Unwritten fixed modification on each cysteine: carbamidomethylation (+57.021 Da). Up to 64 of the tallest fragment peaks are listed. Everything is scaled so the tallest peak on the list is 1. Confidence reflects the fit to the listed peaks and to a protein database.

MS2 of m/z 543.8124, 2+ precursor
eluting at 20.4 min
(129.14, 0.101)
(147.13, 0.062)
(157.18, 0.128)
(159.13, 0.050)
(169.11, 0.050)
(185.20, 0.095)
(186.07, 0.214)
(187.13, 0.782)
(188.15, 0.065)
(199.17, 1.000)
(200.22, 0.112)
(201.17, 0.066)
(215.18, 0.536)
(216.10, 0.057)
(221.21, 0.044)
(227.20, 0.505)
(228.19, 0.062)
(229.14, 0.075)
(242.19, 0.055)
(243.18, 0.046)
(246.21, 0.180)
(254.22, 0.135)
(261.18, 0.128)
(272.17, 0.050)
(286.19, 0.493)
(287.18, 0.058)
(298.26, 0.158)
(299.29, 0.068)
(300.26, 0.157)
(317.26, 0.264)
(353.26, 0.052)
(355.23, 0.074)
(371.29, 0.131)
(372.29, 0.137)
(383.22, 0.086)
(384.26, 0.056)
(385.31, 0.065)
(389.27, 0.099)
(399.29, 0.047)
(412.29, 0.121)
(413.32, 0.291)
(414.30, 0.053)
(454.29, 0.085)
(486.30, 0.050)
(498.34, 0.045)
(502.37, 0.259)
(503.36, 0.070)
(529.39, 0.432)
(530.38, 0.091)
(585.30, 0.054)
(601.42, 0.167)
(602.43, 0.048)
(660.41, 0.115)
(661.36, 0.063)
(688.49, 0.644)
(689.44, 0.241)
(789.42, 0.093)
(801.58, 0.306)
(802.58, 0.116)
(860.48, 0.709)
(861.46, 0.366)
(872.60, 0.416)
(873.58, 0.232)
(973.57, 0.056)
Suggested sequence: DVALSVIQNK (99%)
Modifications: none; Chemical formula: C47H83N13O16; Monoisotopic mass: 1085.6081 Da; Intensity explained: 44%; Protein match: L-aspartate dehydrogenase (nadX, A9A1F7); Protein positions: 79-88; Organism: Nitrosopumilus maritimus; Precursor neutral mass: 1085.610 Da
Peak identities: a2 = 187.13, y6 = 688.49, b2 = 215.18, b3 = 286.19, y8 = 872.60, y7 = 801.58, y4 = 502.37, y6 isotope = 689.44, y8 isotope = 873.58, y5 = 601.42, y3-NH3 = 372.29, a4 or y3-H2O = 371.29, y2 = 261.18, y7 isotope = 802.58, y1-H2O = 129.14, y3 = 389.27, y4 isotope = 503.36, y1 = 147.13, b6 = 585.30, b5 = 486.30, y5 isotope = 602.43, b4 = 399.29

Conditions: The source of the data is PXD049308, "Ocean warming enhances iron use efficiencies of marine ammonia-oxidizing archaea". The sample was taken from Nitrosopumilus maritimus SCM1. Recorded for this sample: strain: SCM1; material: whole cells; medium: trace metal clean medium with 1 mM ammonia. Cleavage enzyme: trypsin. Acquisition was done on Orbitrap Fusion. Fragment masses are of low resolution, good to about 0.5 m/z.